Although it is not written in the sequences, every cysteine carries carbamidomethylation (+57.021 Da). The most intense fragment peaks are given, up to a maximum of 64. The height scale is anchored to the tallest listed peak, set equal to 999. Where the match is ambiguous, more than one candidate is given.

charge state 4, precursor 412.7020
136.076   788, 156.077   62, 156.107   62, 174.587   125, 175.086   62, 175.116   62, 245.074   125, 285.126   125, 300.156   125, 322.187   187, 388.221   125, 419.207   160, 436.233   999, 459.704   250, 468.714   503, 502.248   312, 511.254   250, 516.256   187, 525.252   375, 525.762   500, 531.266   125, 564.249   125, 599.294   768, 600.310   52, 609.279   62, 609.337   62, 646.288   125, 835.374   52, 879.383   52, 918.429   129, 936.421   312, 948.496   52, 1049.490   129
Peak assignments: y1 +R 175.116, y2 +F 322.187, y3 +N 436.233, y4 +Y 599.294, y4^2+ 300.156, b2 +ED 245.074, b9 879.383, b10 +G 936.421, b10^2+ 468.714, b11 +L 1049.490, b11^2+ 525.252, y3-NH3 419.207, b6-H2O 646.288, b10-H2O^2+ 459.704, b11-H2O^2+ 516.256, Y immonium 136.076
Candidate sequences:
#1 EDKPHGSAGGLYNFR	99%
Calculated monoisotopic mass: 1646.7801 Da
Mass error: -0.7 ppm
Intensity explained: 69%
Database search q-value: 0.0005
Protein match: Mannose-1-phosphate guanyltransferase alpha-like (LOC101508565, A0A1S2YAJ3)
Position in protein: 91-105
Taxon: Cicer arietinum
Observed mass: 1646.779 Da
Order taken from the database: E1-D2, K3-G9

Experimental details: The sample originates from Cicer arietinum. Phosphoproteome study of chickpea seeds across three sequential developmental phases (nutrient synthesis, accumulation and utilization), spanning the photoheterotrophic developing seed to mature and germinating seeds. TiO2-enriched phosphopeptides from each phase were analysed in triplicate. Protease: trypsin. The instrument used was TripleTOF 6600.